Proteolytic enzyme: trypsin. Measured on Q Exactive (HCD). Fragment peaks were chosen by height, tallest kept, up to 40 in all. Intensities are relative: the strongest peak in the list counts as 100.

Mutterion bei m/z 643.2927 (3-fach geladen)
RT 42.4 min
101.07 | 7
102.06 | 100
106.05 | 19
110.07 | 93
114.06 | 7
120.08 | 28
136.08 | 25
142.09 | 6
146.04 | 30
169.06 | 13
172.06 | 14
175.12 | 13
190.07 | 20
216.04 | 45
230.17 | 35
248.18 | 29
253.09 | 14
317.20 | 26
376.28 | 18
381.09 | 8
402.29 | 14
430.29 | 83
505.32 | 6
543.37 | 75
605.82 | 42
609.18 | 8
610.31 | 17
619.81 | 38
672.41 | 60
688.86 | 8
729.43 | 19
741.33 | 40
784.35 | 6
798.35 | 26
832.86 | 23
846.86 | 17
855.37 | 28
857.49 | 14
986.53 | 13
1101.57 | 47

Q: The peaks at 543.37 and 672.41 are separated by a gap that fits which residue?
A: The match is glutamate (E): gap 129.04, residue mass 129.04.

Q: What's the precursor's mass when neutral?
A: Applying (m/z − 1.00728) × 3 yields 1926.856 Da.

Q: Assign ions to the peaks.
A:
ion	m/z
imm E	102.06
imm H	110.07
b2	430.29
b3	543.37
b4	672.41
b8	1101.57
imm Y(ph)	216.04
b10^2	741.33
b9^2	619.81
intact tag	230.17
b12^2	855.37
b1	317.20
b11^2	798.35
imm Y	136.08
b5	729.43
y1	106.05
b12-NH3^2	846.86
DH internal	253.09
a2	402.29
b6	857.49
b7	986.53
HY(+79.97) internal	381.09
HY(+79.97)NN internal	609.18
imm Q	101.07

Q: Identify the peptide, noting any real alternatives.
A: (+229.16)-SLLEGQEDHY(+79.97)NNLS [secure, 99%]

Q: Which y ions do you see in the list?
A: y1.

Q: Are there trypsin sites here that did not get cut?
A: The peptide contains none.

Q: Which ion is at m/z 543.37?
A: Ion: b3. m/z: 543.37. Corresponds to the first 3 residues (SLL), charge 1+.